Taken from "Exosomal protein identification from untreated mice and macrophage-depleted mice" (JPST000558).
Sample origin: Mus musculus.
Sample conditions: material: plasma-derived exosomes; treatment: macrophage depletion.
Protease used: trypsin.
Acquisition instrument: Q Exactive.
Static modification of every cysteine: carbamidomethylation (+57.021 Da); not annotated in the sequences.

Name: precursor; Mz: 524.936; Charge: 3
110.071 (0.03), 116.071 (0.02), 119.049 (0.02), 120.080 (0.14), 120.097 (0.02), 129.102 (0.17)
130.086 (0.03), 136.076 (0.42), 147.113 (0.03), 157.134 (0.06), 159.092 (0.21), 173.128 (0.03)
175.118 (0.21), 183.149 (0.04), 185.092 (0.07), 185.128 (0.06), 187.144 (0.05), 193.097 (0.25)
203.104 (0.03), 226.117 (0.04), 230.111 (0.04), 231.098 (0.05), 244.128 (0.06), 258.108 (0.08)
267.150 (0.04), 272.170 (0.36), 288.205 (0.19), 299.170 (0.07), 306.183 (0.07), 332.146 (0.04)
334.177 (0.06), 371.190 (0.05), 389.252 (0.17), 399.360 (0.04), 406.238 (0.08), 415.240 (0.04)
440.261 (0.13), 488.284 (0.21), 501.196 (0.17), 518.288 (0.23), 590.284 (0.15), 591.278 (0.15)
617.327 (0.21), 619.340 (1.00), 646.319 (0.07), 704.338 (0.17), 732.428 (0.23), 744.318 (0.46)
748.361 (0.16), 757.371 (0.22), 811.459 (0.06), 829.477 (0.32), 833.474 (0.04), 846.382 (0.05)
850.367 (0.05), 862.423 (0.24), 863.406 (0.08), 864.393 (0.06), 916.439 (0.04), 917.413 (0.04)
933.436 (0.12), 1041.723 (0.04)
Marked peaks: y_1 +R 175.118 | y_2 +I 288.205 | y_3 +T 389.252 | y_4 +E 518.288 | y_5 +T 619.340 | y_6 +L 732.428 | y_7 +P 829.477 | y_7 2+ 415.240 | b_2 +KD 244.128 | b_7 744.318 | y_7-H2O 811.459 | y_7-H2O 2+ 406.238 | b_2-H2O 226.117 | internal-TET 332.146 | internal-PSSND 501.196
Best candidate: KDPSSNDPLTETIR, probability 0.99
Mods: none
Molecular formula: C65H109N19O26
Theoretical neutral mass: 1571.7791 Da
Order taken from the database: K1-D2, P3-D7
Another precursor seems to contribute: LANMEAEIR (2+, m/z 523.77): b_2 185.128 | b_3 299.170 | y_4 488.284 | y_5 617.327 | y_6 748.361